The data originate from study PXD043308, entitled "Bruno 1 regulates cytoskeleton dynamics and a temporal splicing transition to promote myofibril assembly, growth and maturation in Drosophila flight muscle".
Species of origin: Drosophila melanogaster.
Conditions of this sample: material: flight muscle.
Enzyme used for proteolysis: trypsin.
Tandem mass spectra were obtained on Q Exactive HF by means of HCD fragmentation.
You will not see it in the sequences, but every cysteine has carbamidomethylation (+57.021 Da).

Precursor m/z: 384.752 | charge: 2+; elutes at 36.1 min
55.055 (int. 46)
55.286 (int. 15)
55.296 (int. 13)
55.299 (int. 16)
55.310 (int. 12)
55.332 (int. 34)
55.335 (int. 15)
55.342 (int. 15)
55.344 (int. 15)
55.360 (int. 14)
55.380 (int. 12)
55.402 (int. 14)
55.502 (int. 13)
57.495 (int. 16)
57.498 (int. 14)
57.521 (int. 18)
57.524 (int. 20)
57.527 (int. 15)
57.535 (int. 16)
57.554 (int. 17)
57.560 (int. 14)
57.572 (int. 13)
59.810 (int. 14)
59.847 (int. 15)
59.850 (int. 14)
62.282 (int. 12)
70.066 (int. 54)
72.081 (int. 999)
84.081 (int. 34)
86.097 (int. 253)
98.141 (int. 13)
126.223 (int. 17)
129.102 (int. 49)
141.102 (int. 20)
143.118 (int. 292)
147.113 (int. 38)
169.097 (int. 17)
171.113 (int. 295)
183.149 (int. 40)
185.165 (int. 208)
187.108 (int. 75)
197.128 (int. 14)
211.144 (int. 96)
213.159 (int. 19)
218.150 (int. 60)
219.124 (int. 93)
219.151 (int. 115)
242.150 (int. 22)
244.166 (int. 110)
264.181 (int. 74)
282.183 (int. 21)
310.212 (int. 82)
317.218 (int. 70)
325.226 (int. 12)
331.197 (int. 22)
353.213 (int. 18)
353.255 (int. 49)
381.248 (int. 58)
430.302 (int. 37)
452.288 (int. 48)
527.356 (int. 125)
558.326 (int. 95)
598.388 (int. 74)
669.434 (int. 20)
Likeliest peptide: VAAPLVAK (almost certain, 99%)
Chemical formula: C36H65N9O9 | Explained intensity: 74% | Bond coverage: 7 of 7 | Protein match: Cuticular protein 64Aa (Cpr64Aa, Q9VZG2) | Taxon: Drosophila melanogaster | Precursor neutral mass: 767.489 Da | Order not shown by the fragments: none
Fragment ions:
| m/z | ion |
|---|---|
| 147.113 | y1 |
| 218.150 | y2 |
| 317.218 | y3 |
| 430.302 | y4 |
| 527.356 | y5 |
| 264.181 | y5^2 |
| 598.388 | y6 |
| 669.434 | y7 |
| 171.113 | b2 |
| 242.150 | b3 |
| 452.288 | b5 |
| 129.102 | y1-H2O |
| 143.118 | a2 |
| 141.102 | int. AP-CO |
| 169.097 | int. AP |
| 183.149 | int. PL-CO |
| 185.165 | int. LV-CO |
| 211.144 | int. PL |
| 213.159 | int. LV |
| 282.183 | int. APL |
| 310.212 | int. PLV |
| 381.248 | int. APLV |
| 70.066 | Imm-P |
| 72.081 | Imm-V |
| 84.081 | Imm-K-NH3 |
| 86.097 | Imm-L/I |